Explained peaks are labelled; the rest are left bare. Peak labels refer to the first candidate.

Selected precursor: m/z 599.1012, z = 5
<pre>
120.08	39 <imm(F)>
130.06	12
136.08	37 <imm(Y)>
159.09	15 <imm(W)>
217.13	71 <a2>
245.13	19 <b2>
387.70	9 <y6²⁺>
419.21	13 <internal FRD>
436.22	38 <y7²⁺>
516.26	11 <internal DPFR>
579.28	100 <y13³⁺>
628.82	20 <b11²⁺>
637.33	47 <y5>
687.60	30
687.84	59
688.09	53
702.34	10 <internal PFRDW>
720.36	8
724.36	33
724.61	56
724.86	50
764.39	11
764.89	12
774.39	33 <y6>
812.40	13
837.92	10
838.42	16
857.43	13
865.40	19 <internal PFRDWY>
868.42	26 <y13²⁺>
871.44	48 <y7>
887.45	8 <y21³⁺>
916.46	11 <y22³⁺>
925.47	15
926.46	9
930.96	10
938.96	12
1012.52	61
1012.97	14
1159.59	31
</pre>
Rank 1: PFSLLRGPSWDPFRDWYPHSRLFD, 0.90
Elemental formula: C143H195N37O35
Calculated mass: 2990.4616 Da
Mass error: +2.7 ppm
Matched intensity: 52%
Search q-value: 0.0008
Protein match: Heat shock protein beta-1 (HSPB1, P04792)

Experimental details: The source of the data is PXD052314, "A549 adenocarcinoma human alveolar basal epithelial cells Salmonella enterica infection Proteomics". The study covers Escherichia coli and Homo sapiens. Recorded for this sample: strain: A549; material: cells. Enzyme: none (no digestion step). Instrument = Orbitrap Exploris 480; fragmentation = HCD.